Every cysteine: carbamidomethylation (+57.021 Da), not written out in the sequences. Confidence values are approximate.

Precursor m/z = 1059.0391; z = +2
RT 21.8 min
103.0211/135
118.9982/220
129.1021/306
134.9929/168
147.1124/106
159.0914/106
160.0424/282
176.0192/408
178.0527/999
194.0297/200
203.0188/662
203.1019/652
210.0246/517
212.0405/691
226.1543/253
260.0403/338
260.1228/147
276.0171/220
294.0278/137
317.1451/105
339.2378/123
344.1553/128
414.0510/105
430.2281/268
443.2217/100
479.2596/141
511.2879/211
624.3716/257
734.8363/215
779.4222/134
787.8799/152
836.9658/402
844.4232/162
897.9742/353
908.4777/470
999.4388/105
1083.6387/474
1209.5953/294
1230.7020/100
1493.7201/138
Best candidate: IPKPSTPPGSSCPPGNILGGPS
Confidence in the match: high, 90%
Mods: only the fixed ones; Chemical formula: C92H149N25O30S; Calculated mass: 2116.0623 Da; Precursor error: +0.6 ppm; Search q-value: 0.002; Precursor neutral mass: 2116.064 Da; Stretches of unproven order: I1-K3, P4-T6, P7-C12, P13-N16, P21-S22
Peak labels: 203.10 -> y2+, 260.12 -> y3+, 317.15 -> y4+, 339.24 -> b3+, 430.23 -> y5+, 479.26 -> internal PPGNI, 511.29 -> internal PKPST, 624.37 -> b6+, 787.88 -> b16++, 844.42 -> b17++, 908.48 -> y10+, 1209.60 -> b12+, 1493.72 -> y16+

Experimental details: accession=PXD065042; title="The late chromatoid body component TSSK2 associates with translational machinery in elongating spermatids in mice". The material is from Mus musculus. Experimental condition: strain: C57BL/6; material: testis lysate; treatment: control mouse IgG immunoprecipitation; extract: co-immunoprecipitation on Protein G beads. Digest: trypsin. MS2 spectra: HCD, acquired on Q Exactive HF.